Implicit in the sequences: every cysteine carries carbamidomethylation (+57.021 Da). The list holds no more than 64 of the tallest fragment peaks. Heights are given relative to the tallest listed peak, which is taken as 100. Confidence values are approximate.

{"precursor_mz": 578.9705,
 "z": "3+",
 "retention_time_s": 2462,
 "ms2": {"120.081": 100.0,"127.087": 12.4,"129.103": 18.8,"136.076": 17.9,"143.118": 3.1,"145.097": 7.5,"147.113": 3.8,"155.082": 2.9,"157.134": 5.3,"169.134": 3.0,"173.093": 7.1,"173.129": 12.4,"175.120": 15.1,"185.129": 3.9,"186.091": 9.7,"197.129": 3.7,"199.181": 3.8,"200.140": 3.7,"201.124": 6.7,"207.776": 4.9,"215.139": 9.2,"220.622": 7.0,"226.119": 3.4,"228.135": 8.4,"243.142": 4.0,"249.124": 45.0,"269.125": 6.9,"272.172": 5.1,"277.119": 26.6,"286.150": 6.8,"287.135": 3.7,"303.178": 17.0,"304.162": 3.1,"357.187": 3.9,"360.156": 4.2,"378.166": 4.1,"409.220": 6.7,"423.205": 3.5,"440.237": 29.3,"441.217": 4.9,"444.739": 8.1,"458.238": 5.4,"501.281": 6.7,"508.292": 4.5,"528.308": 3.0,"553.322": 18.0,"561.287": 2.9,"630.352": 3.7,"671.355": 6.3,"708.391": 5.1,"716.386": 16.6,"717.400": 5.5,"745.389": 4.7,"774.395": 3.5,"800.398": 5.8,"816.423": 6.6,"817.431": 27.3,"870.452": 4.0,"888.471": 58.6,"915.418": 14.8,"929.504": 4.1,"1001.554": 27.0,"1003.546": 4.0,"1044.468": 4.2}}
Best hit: FETANK(carb)IATYLHGAR
Conf.: 90%
Elemental formula: C77H119N23O23; Monoisotopic mass: 1733.8849 Da; Error: +2.7 ppm; Share of listed intensity explained: 70%; Bond coverage: 10 of 14; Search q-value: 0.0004; Residues the ladder does not order: F1-E2, A4-K6, G13-A14
Assignments: 120.081 (imm F), 136.076 (imm Y), 145.097 (int. TA-28), 155.082 (int. TA-18), 157.134 (int. IA-28), 173.093 (int. TA), 175.120 (y1), 185.129 (int. IA), 220.622 (y4(2+)), 249.124 (a2), 269.125 (int. TAN-18), 277.119 (b2), 286.150 (y3-17), 287.135 (int. TAN), 303.178 (y3), 357.187 (int. ANK(carb)), 360.156 (b3-18), 378.166 (b3), 409.220 (y7(2+)), 440.237 (y4), 444.739 (y8(2+)), 458.238 (int. TANK(carb)), 501.281 (y9(2+)), 553.322 (y5), 716.386 (y6), 817.431 (y7), 870.452 (y8-18), 888.471 (y8), 1001.554 (y9)

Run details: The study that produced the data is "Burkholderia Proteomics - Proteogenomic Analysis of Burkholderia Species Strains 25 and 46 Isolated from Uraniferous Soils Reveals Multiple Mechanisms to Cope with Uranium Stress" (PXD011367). Sampled organism(s): Burkholderia sp. H5.7(2011). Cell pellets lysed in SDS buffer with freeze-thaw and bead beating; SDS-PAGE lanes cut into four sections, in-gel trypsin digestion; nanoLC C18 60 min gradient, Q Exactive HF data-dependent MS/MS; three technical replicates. Experimental condition: strain: SRS-46; genome: SAMN08567954; material: cells; treatment: uranyl nitrate; dose: 1000 µM uranium; time: 1 day; medium: 4 M medium with 0.04% yeast extract. Protein cleavage by trypsin.